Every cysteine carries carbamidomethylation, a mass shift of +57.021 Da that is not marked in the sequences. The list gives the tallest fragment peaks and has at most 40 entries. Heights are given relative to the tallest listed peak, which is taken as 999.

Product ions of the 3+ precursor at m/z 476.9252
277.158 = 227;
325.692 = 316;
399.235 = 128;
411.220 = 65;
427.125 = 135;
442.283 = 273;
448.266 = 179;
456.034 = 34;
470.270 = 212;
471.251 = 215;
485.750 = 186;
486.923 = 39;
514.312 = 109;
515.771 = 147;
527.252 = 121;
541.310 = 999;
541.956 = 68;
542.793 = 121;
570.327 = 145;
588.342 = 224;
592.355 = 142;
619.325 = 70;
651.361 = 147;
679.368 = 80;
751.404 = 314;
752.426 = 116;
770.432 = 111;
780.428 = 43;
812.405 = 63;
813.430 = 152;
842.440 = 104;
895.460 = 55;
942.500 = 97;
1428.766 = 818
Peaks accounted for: y5+ (588.342) | y6+ (751.404) | y9++ (515.771) | b3+ (399.235) | b4+ (470.270) | b5+ (541.310) | y5-H2O+ (570.327) | precursor-NH3+++ (471.251) | precursor+ (1428.766)
Peptide call: RLEAAHYQLAEK
How sure: highly likely
Lower-ranked matches: none close
Chemical formula: C63H101N19O19
Share of listed intensity explained: 51%
Bonds covered: 5 of 11
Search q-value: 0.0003
Taxon: Flavobacterium johnsoniae
Observed mass: 1427.754 Da
Stretches of unproven order: R1-E3, Q8-K12

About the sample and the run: organism=Flavobacterium johnsoniae. Sample details: medium: CYE medium. Enzymatic digestion was performed using trypsin. The instrument was timsTOF Pro.